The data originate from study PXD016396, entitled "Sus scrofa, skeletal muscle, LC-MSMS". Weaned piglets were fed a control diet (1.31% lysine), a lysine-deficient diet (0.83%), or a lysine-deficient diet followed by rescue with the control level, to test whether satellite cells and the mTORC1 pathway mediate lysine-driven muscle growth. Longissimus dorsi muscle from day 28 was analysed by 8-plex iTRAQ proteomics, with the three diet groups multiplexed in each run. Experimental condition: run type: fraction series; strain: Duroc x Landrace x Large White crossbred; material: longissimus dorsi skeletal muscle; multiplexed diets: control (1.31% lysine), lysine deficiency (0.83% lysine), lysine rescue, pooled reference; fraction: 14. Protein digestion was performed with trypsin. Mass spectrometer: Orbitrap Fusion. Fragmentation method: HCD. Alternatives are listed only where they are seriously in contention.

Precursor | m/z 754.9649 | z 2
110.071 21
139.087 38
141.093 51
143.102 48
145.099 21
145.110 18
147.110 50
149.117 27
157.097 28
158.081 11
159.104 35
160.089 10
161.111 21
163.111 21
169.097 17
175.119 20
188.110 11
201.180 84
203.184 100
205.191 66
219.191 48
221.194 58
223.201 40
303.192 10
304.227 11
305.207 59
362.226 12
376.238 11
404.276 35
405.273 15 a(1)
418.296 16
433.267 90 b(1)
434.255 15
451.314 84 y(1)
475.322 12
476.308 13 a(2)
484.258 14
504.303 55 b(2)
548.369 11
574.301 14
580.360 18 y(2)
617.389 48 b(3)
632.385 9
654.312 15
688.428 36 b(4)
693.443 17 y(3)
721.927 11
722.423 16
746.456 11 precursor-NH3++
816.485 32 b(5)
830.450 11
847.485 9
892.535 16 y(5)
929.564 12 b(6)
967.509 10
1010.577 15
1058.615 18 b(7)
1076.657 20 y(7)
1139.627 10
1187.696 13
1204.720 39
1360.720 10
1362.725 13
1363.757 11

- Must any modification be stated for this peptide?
  Yes. To be listed: an iTRAQ 8-plex tag on the N-terminus and an iTRAQ 8-plex tag on K8.

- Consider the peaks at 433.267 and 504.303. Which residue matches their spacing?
  The gap amounts to 71.036; the matching residue is alanine (A) at residue mass 71.037.

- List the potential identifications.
  1) (itraq8)-QALAQLEK(itraq8), probability 0.99

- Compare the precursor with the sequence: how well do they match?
  Error in ppm: -2.1 (calculated m/z 754.9665).